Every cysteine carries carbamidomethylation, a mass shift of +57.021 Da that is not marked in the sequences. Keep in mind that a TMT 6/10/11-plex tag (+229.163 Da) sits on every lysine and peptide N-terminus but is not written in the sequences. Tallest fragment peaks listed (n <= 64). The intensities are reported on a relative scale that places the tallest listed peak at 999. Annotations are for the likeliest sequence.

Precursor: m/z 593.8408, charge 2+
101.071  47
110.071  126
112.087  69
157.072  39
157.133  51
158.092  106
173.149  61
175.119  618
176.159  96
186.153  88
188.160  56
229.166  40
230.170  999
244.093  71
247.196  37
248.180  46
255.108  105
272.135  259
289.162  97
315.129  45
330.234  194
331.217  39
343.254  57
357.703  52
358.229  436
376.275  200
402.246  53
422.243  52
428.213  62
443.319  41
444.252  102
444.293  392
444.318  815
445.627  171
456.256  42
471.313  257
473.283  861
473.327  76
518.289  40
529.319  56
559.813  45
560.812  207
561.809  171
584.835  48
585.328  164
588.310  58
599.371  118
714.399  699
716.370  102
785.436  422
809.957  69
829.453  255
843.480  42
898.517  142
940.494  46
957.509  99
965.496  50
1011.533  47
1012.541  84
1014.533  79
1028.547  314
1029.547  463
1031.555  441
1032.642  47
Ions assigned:
175.119: y1
289.162: y2
402.246: y3
473.283: y4
588.310: y5
716.370: y6
829.453: y7
358.229: b1
471.313: b2
599.371: b3
714.399: b4
785.436: b5
898.517: b6
158.092: y1-17
272.135: y2-17
456.256: y4-17
330.234: a1
443.319: a2
584.835: prec-18(2+)
585.328: prec-17(2+)
244.093: internal QD
315.129: internal QDA
428.213: internal IQDA
101.071: imm. Q
112.087: imm. R-17
230.170: whole tag
Candidate peptides:
1. QIQDAINR: 99%
Formula: C47[13C]4H88N15[15N]O16 | Calculated monoisotopic mass: 1185.6669 Da | Precursor mass error: +0.1 ppm | Source protein: ATP synthase peripheral stalk subunit b, mitochondrial (Atp5pb, P19511) | Residues: 145-152 | Protein's organism: Rattus norvegicus | Observed mass: 1185.667 Da | Order not shown by the fragments: none

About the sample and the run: The sample under study is from Rattus norvegicus. Recorded for this sample: strain: INS-1E; material: cell lysate; medium: Krebs-Ringer bicarbonate HEPES buffer; multiplexed conditions: high glucose 16.7 mM and low glucose 2.5 mM at 5, 30 and 60 min. The sample was digested using trypsin. Instrument of acquisition: LTQ Orbitrap Elite.